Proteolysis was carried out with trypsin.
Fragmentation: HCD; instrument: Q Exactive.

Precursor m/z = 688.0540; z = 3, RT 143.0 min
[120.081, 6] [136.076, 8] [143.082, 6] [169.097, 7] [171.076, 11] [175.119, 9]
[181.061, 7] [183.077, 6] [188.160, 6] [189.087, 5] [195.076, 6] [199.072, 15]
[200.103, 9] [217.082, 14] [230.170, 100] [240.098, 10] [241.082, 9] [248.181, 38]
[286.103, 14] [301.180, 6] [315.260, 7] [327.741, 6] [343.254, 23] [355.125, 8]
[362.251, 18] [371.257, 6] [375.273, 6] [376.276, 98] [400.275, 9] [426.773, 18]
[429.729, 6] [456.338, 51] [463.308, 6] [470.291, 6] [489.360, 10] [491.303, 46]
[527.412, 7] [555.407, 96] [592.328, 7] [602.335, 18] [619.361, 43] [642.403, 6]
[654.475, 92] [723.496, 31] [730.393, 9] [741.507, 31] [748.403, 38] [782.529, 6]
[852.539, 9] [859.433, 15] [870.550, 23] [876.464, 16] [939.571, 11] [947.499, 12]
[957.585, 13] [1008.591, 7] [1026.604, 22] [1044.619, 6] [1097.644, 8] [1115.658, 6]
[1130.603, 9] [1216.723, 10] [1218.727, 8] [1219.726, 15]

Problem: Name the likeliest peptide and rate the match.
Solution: (+229.16)-LLVVSESSAAQEQDK(+229.16)
Certainty: confident, 99%

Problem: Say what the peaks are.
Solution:
y(1): 376.28
y(2): 491.30
y(3): 619.36
y(4): 748.40
y(5): 876.46
y(6): 947.50
b(1): 343.25
b(2): 456.34
b(3): 555.41
b(4): 654.48
b(5): 741.51
b(6): 870.55
b(7): 957.59
b(8): 1044.62
b(9): 1115.66
y(3)-NH3: 602.34
y(3)-H2O 2+: 301.18
y(4)-H2O: 730.39
y(5)-NH3: 859.43
y(5)-H2O 2+: 429.73
b(5)-H2O: 723.50
b(6)-H2O: 852.54
b(7)-H2O: 939.57
b(8)-H2O: 1026.60
b(9)-H2O: 1097.64
a(1): 315.26
a(3): 527.41
internal-AA: 143.08
internal-SE-CO: 189.09
internal-SE-H2O: 199.07
internal-AQ: 200.10
internal-SE: 217.08
tag ion: 230.17

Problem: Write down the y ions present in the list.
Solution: y1, y2, y3, y4, y5 and y6.

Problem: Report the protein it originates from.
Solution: A-kinase anchor protein 13 (AKAP13, Q12802), residues 914 to 928.

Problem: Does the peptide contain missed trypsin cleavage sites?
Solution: None were missed.

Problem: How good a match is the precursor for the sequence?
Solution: theoretical_mz=688.0526; error=+2.0 ppm.